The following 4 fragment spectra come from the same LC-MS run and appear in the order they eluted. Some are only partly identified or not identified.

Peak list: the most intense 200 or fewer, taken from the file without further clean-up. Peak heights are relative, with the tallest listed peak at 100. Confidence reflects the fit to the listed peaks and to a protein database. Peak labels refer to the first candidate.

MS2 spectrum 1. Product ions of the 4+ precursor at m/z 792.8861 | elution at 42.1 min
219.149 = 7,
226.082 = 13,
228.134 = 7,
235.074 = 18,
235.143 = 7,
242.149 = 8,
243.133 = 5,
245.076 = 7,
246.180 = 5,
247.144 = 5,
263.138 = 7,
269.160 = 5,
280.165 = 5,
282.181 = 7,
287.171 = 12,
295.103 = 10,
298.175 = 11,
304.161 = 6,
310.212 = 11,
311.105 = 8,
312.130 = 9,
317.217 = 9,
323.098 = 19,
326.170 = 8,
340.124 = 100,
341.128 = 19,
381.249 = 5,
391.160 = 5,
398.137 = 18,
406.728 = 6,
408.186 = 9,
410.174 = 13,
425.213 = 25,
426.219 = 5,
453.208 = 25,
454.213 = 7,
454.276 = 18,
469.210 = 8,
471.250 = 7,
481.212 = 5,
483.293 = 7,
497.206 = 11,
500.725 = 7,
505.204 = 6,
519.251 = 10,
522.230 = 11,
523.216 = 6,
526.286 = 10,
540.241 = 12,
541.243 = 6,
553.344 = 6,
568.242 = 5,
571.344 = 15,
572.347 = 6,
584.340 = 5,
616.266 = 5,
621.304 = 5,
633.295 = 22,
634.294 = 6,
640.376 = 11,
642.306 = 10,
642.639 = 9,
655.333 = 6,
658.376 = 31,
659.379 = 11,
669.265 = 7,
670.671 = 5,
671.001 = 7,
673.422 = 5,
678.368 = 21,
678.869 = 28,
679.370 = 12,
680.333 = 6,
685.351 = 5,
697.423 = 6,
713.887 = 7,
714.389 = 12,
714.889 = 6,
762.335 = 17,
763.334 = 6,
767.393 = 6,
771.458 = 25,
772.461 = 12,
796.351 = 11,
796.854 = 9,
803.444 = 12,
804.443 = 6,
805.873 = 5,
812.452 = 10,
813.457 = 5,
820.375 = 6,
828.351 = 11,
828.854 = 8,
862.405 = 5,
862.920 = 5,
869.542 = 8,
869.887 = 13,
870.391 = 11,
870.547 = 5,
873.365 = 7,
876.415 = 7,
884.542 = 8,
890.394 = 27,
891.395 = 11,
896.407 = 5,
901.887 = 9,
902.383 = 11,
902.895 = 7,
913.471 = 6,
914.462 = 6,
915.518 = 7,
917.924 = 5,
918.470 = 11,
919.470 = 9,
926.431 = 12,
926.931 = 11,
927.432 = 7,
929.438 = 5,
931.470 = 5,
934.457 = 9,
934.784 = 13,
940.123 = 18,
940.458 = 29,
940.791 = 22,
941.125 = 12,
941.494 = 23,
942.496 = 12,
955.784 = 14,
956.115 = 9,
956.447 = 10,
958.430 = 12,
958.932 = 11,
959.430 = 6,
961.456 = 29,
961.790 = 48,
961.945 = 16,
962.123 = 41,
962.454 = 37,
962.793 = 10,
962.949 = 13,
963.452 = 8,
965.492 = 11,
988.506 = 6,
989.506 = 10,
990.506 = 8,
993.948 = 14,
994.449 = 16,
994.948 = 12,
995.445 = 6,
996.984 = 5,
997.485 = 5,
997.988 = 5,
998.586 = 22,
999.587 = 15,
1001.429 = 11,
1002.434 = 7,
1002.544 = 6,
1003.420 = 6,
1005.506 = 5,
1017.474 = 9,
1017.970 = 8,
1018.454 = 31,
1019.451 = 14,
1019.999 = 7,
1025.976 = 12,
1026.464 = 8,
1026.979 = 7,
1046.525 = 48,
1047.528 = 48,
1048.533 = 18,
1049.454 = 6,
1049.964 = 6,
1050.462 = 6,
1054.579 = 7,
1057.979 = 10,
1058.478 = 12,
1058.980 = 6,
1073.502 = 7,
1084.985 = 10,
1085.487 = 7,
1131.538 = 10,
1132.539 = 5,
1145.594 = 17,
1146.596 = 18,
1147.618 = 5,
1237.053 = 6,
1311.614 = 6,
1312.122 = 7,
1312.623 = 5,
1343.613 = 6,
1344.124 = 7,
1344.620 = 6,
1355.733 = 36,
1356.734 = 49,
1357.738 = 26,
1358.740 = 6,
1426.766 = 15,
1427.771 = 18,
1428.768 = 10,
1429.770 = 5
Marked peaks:
304.16 y2+
519.25 y4+
633.30 y5+
762.34 y6+
890.39 y7+
1018.45 y8+
1131.54 y9+
828.35 y13++
901.89 y14++
958.43 y15++
993.95 y16++
1057.98 y17++
1343.61 y22++
287.17 b3+
483.29 b5+
242.15 b5++
584.34 b6+
697.42 b7+
812.45 b8+
406.73 b8++
941.49 b9+
471.25 b9++
1054.58 b10+
616.27 y5-NH3+
873.37 y7-NH3+
1001.43 y8-NH3+
500.73 y8-H2O++
796.35 y13-CH4SO++
869.89 y14-CH4SO++
926.43 y15-CH4SO++
961.95 y16-CH4SO++
1025.98 y17-CH4SO++
1049.45 y17-NH3++
1311.61 y22-CH4SO++
269.16 b3-H2O+
280.17 PVT-H2O internal
298.18 PVT internal
526.29 PVTLD internal
655.33 PVTLDE internal
634.29 y5+ M+1
763.33 y6+ M+1
796.85 y13-CH4SO++ M+1
813.46 b8+ M+1
828.85 y13++ M+1
870.39 y14-CH4SO++ M+1
891.40 y7+ M+1
902.38 y14++ M+1
926.93 y15-CH4SO++ M+1
927.43 y15-CH4SO++ M+2
942.50 b9+ M+1
958.93 y15++ M+1
959.43 y15++ M+2
994.45 y16++ M+1
994.95 y16++ M+2
995.45 y16++ M+3
1002.43 y8-NH3+ M+1
1019.45 y8+ M+1
1049.96 y17-NH3++ M+1
1050.46 y17-NH3++ M+2
1058.48 y17++ M+1
1058.98 y17++ M+2
1132.54 y9+ M+1
1312.12 y22-CH4SO++ M+1
1312.62 y22-CH4SO++ M+2
1344.12 y22++ M+1
1344.62 y22++ M+2
First choice: TGKPVTLDELQAIFPM(+15.99)ELIQQENSQER plus a calcium ion in place of two protons (+37.947 Da), site not determined
Chance of being right: 0.90
Measured neutral mass: 3167.515 Da

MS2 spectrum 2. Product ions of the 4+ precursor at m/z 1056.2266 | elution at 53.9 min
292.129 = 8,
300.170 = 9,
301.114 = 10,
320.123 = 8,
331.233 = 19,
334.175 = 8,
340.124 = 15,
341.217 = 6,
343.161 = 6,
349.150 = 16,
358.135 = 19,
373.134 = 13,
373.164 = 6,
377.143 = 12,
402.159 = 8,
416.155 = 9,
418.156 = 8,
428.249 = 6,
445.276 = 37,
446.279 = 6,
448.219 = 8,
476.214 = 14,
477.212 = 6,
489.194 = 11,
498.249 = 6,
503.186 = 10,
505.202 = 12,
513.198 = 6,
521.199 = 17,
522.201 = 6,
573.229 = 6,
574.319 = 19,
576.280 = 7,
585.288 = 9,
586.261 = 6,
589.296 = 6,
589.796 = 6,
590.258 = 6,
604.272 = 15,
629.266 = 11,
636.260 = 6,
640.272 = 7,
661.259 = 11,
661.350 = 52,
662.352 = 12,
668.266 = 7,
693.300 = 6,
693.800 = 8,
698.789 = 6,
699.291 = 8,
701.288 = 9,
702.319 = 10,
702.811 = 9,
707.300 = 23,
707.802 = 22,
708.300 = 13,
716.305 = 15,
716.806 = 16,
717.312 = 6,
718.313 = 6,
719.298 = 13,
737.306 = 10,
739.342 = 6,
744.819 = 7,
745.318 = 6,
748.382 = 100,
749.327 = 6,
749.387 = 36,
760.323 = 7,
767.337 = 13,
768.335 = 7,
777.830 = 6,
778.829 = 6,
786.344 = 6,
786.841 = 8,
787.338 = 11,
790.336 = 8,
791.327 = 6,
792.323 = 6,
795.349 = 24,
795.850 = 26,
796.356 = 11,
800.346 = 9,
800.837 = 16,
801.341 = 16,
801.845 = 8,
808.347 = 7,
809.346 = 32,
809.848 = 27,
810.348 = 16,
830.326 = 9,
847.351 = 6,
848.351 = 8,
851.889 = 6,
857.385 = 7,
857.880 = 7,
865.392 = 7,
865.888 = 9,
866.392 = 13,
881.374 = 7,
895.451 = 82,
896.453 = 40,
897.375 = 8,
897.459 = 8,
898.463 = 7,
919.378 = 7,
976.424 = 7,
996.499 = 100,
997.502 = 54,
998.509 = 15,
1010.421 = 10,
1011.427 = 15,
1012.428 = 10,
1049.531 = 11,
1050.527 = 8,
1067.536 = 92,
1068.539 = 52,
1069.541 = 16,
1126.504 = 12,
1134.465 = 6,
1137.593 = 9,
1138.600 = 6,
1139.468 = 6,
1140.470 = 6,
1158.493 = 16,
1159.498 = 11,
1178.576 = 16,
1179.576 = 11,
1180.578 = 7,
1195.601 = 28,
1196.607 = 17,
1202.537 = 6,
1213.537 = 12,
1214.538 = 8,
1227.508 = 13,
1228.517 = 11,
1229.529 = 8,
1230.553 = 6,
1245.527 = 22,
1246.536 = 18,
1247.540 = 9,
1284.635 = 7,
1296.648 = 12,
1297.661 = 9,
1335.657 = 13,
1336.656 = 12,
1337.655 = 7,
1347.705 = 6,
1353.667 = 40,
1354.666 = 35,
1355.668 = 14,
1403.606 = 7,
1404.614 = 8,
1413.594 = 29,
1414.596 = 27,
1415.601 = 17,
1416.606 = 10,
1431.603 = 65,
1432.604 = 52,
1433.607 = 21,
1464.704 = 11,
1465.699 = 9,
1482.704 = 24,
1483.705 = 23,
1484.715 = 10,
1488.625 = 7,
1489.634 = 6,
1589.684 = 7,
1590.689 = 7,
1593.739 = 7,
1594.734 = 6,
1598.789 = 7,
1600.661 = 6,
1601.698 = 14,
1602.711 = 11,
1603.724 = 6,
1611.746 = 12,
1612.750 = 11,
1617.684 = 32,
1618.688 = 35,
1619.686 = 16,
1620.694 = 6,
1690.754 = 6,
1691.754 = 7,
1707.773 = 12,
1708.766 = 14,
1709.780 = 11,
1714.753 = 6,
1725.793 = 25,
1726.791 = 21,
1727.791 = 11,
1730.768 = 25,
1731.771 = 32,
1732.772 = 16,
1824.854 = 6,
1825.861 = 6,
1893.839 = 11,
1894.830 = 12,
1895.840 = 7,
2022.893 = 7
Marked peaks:
331.23 y3+
445.28 y4+
574.32 y5+
661.35 y6+
748.38 y7+
895.45 y8+
996.50 y9+
1067.54 y10+
1195.60 y11+
1296.65 y12+
1353.67 y13+
1482.70 y14+
1611.75 y15+
1725.79 y16+
1824.85 y17+
1731.77 y31++
661.26 b5+
760.32 b6+
1011.43 b8+
1158.49 b9+
1245.53 b10+
1431.60 b11+
716.31 b11++
1617.68 b12+
809.35 b12++
1730.77 b13+
865.89 b13++
1893.84 b14+
428.25 y4-NH3+
1049.53 y10-H2O+
1178.58 y11-NH3+
589.30 y11-H2O++
1335.66 y13-H2O+
1464.70 y14-H2O+
1593.74 y15-H2O+
1707.77 y16-H2O+
1708.77 y16-NH3+
1227.51 b10-H2O+
1413.59 b11-H2O+
707.30 b11-H2O++
1600.66 b12-NH3+
800.35 b12-H2O++
800.84 b12-NH3++
1403.61 a11+
1589.68 a12+
292.13 YGA internal
300.17 WI internal
301.11 AGGD internal
320.12 GDF internal
334.18 IYG internal
343.16 VNE internal
349.15 NFS internal
373.13 NEE internal
373.16 WW internal
377.14 GGDF internal
402.16 SENA internal
418.16 SSEN internal
448.22 QATF internal
476.21 DFVN internal
446.28 y4+ M+1
589.80 y11-H2O++ M+1
662.35 y6+ M+1
707.80 b11-H2O++ M+1
708.30 b11-H2O++ M+2
716.81 b11++ M+1
717.31 b11++ M+2
749.39 y7+ M+1
801.34 b12-NH3++ M+1
801.85 b12-NH3++ M+2
809.85 b12++ M+1
810.35 b12++ M+2
866.39 b13++ M+1
896.45 y8+ M+1
897.46 y8+ M+2
898.46 y8+ M+3
997.50 y9+ M+1
998.51 y9+ M+2
1012.43 b8+ M+1
1050.53 y10-H2O+ M+1
1068.54 y10+ M+1
1069.54 y10+ M+2
1159.50 b9+ M+1
1179.58 y11-NH3+ M+1
1180.58 y11-NH3+ M+2
1196.61 y11+ M+1
1228.52 b10-H2O+ M+1
1229.53 b10-H2O+ M+2
1246.54 b10+ M+1
1247.54 b10+ M+2
1297.66 y12+ M+1
1336.66 y13-H2O+ M+1
1337.66 y13-H2O+ M+2
1354.67 y13+ M+1
1355.67 y13+ M+2
1404.61 a11+ M+1
1414.60 b11-H2O+ M+1
1415.60 b11-H2O+ M+2
1416.61 b11-H2O+ M+3
1432.60 b11+ M+1
1433.61 b11+ M+2
1465.70 y14-H2O+ M+1
1483.71 y14+ M+1
1484.72 y14+ M+2
1590.69 a12+ M+1
1594.73 y15-H2O+ M+1
1612.75 y15+ M+1
1618.69 b12+ M+1
1619.69 b12+ M+2
1620.69 b12+ M+3
1709.78 y16-NH3+ M+1
1726.79 y16+ M+1
1727.79 y16+ M+2
1825.86 y17+ M+1
1894.83 b14+ M+1
1895.84 b14+ M+2
First choice: NDW(+31.99)NVVHNFSWWIYGAGGDFVNEEGTQATFSSENALK
Chance of being right: 0.45
Measured neutral mass: 4220.877 Da

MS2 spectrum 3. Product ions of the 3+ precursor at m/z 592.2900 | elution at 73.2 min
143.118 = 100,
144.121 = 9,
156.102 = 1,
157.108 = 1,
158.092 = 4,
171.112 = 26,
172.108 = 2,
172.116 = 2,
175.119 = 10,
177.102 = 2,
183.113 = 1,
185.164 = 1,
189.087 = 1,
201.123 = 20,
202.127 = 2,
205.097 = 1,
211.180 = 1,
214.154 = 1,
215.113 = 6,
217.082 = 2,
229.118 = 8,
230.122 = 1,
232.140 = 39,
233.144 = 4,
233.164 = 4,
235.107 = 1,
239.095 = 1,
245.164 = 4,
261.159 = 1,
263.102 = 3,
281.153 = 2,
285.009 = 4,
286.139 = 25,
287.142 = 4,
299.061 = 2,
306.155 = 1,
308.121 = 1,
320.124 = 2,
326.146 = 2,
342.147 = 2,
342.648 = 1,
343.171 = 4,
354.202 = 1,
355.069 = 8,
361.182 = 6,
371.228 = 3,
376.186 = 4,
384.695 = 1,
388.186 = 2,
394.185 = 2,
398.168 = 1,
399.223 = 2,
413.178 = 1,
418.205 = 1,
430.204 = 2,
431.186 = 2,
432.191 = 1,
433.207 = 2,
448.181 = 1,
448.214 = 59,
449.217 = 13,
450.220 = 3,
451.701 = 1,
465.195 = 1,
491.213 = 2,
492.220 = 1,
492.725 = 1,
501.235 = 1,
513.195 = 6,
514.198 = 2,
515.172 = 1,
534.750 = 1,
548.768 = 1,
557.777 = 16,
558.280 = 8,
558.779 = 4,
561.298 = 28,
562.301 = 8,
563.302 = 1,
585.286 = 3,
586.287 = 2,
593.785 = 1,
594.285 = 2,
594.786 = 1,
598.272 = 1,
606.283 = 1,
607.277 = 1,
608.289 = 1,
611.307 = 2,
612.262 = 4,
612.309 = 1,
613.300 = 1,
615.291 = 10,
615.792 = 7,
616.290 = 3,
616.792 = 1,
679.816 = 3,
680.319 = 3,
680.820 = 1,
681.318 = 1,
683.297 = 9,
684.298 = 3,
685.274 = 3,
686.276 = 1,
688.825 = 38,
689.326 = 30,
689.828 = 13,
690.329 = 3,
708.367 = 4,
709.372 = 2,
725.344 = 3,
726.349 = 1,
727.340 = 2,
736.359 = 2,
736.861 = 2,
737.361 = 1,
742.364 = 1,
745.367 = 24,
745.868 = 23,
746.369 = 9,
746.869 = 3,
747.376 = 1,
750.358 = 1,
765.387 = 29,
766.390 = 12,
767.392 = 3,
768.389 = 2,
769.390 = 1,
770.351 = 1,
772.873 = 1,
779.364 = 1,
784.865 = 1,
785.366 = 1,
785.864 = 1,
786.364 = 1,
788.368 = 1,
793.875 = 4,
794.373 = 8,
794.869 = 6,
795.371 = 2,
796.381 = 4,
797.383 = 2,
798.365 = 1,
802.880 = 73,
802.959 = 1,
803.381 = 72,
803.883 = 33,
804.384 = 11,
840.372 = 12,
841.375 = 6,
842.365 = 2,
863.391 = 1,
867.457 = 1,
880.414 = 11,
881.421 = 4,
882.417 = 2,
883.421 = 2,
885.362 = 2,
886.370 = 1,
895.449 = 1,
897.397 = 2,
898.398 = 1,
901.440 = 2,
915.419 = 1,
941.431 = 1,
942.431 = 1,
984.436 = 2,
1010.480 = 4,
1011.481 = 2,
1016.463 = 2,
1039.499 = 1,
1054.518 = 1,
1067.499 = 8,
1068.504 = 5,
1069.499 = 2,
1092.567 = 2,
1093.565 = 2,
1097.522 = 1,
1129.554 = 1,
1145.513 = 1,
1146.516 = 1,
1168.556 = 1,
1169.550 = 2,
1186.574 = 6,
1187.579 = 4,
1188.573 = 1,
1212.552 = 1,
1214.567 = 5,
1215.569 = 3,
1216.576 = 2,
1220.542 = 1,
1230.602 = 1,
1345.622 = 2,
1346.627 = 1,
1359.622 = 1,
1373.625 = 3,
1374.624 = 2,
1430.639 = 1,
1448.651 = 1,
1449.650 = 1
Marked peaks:
175.12 y1+
232.14 y2+
361.18 y3+
448.21 y4+
561.30 y5+
281.15 y5++
708.37 y6+
765.39 y7+
880.41 y8+
1092.57 y10+
615.29 y11++
688.83 y12++
745.37 y13++
802.88 y14++
171.11 b2+
286.14 b3+
399.22 b4+
683.30 b6+
796.38 b7+
895.45 b8+
1010.48 b9+
1067.50 b10+
1214.57 b11+
157.11 y1-H2O+
158.09 y1-NH3+
215.11 y2-NH3+
343.17 y3-H2O+
430.20 y4-H2O+
431.19 y4-NH3+
863.39 y8-NH3+
1212.55 y11-NH3+
606.28 y11-H2O++
1359.62 y12-NH3+
679.82 y12-H2O++
736.36 y13-H2O++
793.88 y14-H2O++
794.37 y14-NH3++
143.12 a2+
371.23 a4+
768.39 a7+
867.46 a8+
1039.50 a10+
1186.57 a11+
177.10 GF-CO internal
183.11 IS-H2O internal
189.09 SE-CO internal
201.12 IS internal
205.10 GF internal
217.08 SE internal
229.12 ID internal
233.16 IF-CO internal
261.16 IF internal
320.12 DGF internal
376.19 DIF internal
398.17 IFD(+21.98) internal
433.21 DGFI internal
465.20 D(+21.98)LVD internal
513.20 DIFD(+21.98) internal
144.12 a2+ M+1
172.12 b2+ M+1
202.13 IS internal M+1
230.12 ID internal M+1
233.14 y2+ M+1
287.14 b3+ M+1
432.19 y4-NH3+ M+1
449.22 y4+ M+1
450.22 y4+ M+2
514.20 DIFD(+21.98) internal M+1
562.30 y5+ M+1
563.30 y5+ M+2
615.79 y11++ M+1
616.29 y11++ M+2
616.79 y11++ M+3
680.32 y12-H2O++ M+1
680.82 y12-H2O++ M+2
681.32 y12-H2O++ M+3
684.30 b6+ M+1
689.33 y12++ M+1
689.83 y12++ M+2
690.33 y12++ M+3
709.37 y6+ M+1
736.86 y13-H2O++ M+1
737.36 y13-H2O++ M+2
745.87 y13++ M+1
746.37 y13++ M+2
746.87 y13++ M+3
766.39 y7+ M+1
767.39 y7+ M+2
769.39 a7+ M+1
794.87 y14-NH3++ M+1
795.37 y14-NH3++ M+2
797.38 b7+ M+1
803.38 y14++ M+1
803.88 y14++ M+2
804.38 y14++ M+3
881.42 y8+ M+1
882.42 y8+ M+2
883.42 y8+ M+3
1011.48 b9+ M+1
1068.50 b10+ M+1
1069.50 b10+ M+2
1093.57 y10+ M+1
1187.58 a11+ M+1
1188.57 a11+ M+2
1215.57 b11+ M+1
1216.58 b11+ M+2
First choice: GIDIFDLVDGFISEGR + a sodium ion in place of a proton (+21.982 Da) (site open)
Chance of being right: 0.90
Measured neutral mass: 1773.848 Da

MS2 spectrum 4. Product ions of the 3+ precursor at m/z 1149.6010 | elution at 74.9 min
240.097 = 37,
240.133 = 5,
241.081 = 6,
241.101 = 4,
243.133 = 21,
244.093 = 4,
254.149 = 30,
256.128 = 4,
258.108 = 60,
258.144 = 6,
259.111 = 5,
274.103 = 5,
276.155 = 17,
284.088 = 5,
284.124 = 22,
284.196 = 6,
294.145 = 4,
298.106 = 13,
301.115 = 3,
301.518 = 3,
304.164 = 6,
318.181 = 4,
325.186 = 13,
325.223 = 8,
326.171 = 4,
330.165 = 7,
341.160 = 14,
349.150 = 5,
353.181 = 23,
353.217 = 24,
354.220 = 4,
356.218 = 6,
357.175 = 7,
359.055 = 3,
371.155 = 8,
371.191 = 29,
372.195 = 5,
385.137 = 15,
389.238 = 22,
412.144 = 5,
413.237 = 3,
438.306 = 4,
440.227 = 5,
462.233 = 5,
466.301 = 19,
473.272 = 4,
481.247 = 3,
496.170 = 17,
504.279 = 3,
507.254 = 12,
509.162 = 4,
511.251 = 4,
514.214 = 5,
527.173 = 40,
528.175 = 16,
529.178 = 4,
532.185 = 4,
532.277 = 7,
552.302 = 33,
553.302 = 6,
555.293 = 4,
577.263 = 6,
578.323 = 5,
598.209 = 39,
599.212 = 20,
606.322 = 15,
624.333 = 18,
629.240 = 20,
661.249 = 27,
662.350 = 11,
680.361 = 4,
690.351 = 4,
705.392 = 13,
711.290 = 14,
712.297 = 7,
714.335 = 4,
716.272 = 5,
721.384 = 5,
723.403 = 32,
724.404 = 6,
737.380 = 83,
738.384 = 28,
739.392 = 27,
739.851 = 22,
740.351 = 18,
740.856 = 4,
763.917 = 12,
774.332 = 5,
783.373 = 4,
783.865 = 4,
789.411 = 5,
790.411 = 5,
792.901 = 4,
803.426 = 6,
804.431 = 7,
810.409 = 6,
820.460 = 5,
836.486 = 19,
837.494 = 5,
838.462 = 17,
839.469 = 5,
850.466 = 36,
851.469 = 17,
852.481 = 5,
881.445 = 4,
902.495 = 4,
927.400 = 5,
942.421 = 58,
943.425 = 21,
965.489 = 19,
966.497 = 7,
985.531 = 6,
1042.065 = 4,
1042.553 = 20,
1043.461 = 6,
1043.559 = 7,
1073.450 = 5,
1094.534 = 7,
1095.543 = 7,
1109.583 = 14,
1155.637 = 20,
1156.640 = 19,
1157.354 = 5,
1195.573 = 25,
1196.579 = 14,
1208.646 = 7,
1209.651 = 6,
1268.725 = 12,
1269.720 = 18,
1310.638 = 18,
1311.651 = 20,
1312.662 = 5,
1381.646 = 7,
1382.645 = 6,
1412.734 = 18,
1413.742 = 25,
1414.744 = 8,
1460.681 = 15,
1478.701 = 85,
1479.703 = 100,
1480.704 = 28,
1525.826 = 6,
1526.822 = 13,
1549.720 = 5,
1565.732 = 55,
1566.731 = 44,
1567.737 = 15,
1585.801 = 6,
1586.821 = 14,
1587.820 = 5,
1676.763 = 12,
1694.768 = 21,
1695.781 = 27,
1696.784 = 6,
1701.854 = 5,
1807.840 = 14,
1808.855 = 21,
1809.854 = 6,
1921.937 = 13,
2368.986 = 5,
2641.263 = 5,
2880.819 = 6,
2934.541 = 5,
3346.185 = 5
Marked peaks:
276.16 y2+
389.24 y3+
552.30 y4+
680.36 y5+
737.38 y6+
850.47 y7+
965.49 y8+
1094.53 y9+
1195.57 y10+
1381.65 y12+
1478.70 y13+
739.85 y13++
1565.73 y14+
783.37 y14++
1694.77 y15+
1807.84 y16+
258.11 b2+
371.19 b3+
624.33 b6+
723.40 b7+
836.49 b8+
1109.58 b11+
1208.65 b12+
1412.73 b14+
1525.83 b15+
258.14 y2-H2O+
662.35 y5-H2O+
1460.68 y13-H2O+
1676.76 y15-H2O+
240.10 b2-H2O+
241.08 b2-NH3+
353.18 b3-H2O+
507.25 b5-H2O+
606.32 b6-H2O+
705.39 b7-H2O+
243.13 LE internal
254.15 PGV internal
256.13 SPA internal
274.10 SAD internal
284.12 PAD internal
284.20 GII internal
304.16 VFG internal
318.18 FGI internal
330.17 LES internal
349.15 GQY internal
353.22 PGVV internal
356.22 ILE internal
371.16 SPAD internal
462.23 IGQY internal
466.30 PGVVL internal
514.21 PADTE internal
629.24 PADTED internal
241.10 b2-H2O+ M+1
259.11 b2+ M+1
354.22 PGVV internal M+1
372.20 b3+ M+1
553.30 y4+ M+1
724.40 b7+ M+1
738.38 y6+ M+1
739.39 y6+ M+2
740.35 y13++ M+1
740.86 y13++ M+2
837.49 b8+ M+1
851.47 y7+ M+1
966.50 y8+ M+1
1095.54 y9+ M+1
1196.58 y10+ M+1
1209.65 b12+ M+1
1382.65 y12+ M+1
1413.74 b14+ M+1
1414.74 b14+ M+2
1479.70 y13+ M+1
1480.70 y13+ M+2
1526.82 b15+ M+1
1566.73 y14+ M+1
1567.74 y14+ M+2
1695.78 y15+ M+1
1696.78 y15+ M+2
1808.86 y16+ M+1
1809.85 y16+ M+2
First choice: EQLPGVVLSADVFGIILESPADTEDIGQYLEK via the M+1 peak
Chance of being right: 0.99
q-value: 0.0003 | Measured neutral mass: 3445.781 Da (M+1 peak)

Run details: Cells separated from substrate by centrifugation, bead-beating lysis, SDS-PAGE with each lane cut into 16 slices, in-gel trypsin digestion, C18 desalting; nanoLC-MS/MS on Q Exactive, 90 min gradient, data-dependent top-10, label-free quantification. Experimental condition: organism: SEM1b microbial consortium (Ruminiclostridium thermocellum, Coprothermobacter proteolyticus, Methanothermobacter thermautotrophicus and others); material: cells from culture; medium: spruce cellulose medium; time: 18 h. The protein sample was treated with trypsin for digestion. Instrument: Q Exactive (fragmentation by HCD).